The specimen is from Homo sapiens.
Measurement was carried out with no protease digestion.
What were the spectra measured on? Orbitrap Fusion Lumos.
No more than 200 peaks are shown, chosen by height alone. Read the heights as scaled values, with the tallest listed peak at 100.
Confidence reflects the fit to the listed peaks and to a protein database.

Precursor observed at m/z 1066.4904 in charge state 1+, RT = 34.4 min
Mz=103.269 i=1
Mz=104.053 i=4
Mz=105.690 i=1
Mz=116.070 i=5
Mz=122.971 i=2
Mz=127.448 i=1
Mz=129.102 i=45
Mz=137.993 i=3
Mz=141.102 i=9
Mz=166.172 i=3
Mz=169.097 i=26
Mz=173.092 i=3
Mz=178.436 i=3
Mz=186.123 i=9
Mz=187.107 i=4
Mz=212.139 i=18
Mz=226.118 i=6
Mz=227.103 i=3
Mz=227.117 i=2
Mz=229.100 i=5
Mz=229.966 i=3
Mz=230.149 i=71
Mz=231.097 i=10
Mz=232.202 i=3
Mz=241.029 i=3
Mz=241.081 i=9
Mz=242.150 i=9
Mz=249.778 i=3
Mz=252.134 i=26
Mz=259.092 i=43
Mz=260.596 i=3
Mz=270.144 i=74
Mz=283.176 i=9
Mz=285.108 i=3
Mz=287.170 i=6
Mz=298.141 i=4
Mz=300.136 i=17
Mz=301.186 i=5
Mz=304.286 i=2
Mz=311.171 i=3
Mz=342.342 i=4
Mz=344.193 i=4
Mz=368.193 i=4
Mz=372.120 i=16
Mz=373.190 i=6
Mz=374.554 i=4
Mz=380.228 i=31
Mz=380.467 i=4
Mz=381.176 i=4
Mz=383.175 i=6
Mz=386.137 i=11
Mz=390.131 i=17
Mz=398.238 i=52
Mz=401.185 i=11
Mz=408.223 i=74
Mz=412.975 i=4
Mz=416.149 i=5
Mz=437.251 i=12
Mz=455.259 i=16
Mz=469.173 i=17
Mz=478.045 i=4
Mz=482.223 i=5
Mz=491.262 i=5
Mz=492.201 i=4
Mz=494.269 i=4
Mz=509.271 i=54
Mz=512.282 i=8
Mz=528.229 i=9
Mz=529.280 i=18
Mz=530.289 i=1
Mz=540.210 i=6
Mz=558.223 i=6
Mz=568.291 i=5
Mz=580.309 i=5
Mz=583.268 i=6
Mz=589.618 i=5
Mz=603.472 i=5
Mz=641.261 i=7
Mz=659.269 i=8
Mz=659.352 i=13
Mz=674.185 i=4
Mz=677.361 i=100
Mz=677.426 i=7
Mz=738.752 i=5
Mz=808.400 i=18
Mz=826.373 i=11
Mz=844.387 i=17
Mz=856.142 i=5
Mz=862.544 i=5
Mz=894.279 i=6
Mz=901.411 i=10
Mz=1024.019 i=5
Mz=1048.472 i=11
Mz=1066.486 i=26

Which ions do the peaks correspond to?
y4+ (408.223) | y5+ +T (509.271) | y6+ +A (580.309) | y7+ +P (677.361) | y8+ +M (808.400) | b2+ +EE (259.092) | b3+ +M (390.131) | b5+ +PA (558.223) | b6+ +T (659.269) | b8+ +KG (844.387) | b9+ +G (901.411) | y5-H2O+ (491.262) | y7-H2O+ (659.352) | b5-H2O+ (540.210) | b6-H2O+ (641.261) | b8-H2O+ (826.373) | a2+ (231.097) | precursor-H2O+ (1048.472) | precursor+ (1066.486) | int PAT-H2O (252.134) | int PAT (270.144) | int ATK-H2O (283.176) | int TKG (287.170) | int MPA (300.136) | int ATK (301.186) | int TKGG (344.193) | int PATK (398.238) | int MPAT (401.185) | int PATKG (455.259) | int PATKGG (512.282) | imm(M) (104.053)

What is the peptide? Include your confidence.
EEMPATKGGF 0.99

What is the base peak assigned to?
m/z 677.361 represents y7+, namely the last 7 residues (PATKGGF), charge 1+.

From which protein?
Nuclear pore complex protein Nup153 (NUP153, P49790), residues 1073 to 1082.